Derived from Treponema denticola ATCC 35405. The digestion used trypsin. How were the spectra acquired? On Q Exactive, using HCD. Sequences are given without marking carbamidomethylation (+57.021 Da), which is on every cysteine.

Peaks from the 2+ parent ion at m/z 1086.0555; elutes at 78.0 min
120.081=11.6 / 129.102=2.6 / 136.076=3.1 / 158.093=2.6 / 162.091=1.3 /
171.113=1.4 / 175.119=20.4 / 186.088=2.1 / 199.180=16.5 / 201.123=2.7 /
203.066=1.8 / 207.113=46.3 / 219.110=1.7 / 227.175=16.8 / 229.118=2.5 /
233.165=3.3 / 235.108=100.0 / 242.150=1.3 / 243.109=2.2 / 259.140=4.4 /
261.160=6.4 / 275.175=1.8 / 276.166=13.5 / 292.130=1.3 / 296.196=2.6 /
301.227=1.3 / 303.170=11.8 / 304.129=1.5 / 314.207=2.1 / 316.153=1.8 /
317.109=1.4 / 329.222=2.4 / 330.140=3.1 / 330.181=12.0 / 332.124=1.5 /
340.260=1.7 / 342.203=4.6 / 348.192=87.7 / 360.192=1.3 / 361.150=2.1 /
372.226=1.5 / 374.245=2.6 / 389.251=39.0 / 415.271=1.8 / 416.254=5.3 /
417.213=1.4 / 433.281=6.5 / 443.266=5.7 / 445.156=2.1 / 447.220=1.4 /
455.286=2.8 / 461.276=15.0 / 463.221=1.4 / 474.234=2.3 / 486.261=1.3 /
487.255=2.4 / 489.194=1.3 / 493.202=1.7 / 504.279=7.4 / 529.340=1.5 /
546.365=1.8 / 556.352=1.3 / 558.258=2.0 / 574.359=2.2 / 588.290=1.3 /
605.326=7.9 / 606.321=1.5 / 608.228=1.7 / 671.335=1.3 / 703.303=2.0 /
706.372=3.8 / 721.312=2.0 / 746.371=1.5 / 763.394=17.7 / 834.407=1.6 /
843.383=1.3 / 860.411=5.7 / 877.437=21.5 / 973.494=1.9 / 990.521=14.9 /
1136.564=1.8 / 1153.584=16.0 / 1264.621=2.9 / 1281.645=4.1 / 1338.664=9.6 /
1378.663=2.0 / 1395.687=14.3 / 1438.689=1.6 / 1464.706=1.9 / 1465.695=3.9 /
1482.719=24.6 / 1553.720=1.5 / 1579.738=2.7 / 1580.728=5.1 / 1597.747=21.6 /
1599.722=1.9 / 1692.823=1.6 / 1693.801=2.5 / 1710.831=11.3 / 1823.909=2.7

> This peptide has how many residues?
20 amino acid residues.

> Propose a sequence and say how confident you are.
SFLLLDSGGQYLNGTTDITR
Chance of being right: 99%

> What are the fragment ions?
mz,ion
120.08,imm(F)
136.08,imm(Y)
158.09,y1-NH3
175.12,y1
186.09,GQ internal
199.18,LL-CO internal
201.12,LD-CO internal
203.07,DS internal
207.11,a2
227.18,LL internal
229.12,LD internal
233.17,FL-CO internal
235.11,b2
243.11,GGQ internal
259.14,y2-NH3
261.16,FL internal
276.17,y2
292.13,QY internal
316.15,LDS internal
317.11,DSGG internal
330.14,SGGQ internal
330.18,b3-H2O
340.26,LLL internal
342.20,LLD internal
348.19,b3
372.23,y3-NH3
374.25,FLL internal
389.25,y3
433.28,a4
443.27,b4-H2O
455.29,LLLD internal
461.28,b4
487.26,y4-NH3
504.28,y4
546.37,a5
556.35,b5-H2O
574.36,b5
605.33,y5
706.37,y6
746.37,y7-NH3
763.39,y7
860.41,y8-NH3
877.44,y8
973.49,y9-NH3
990.52,y9
1136.56,y10-NH3
1153.58,y10
1264.62,y11-NH3
1281.65,y11
1338.66,y12
1378.66,y13-NH3
1395.69,y13
1464.71,y14-H2O
1465.70,y14-NH3
1482.72,y14
1579.74,y15-H2O
1580.73,y15-NH3
1597.75,y15
1692.82,y16-H2O
1693.80,y16-NH3
1710.83,y16
1823.91,y17

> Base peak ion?
That peak, m/z 235.108, is b2: the first 2 residues (SF), charge 1+.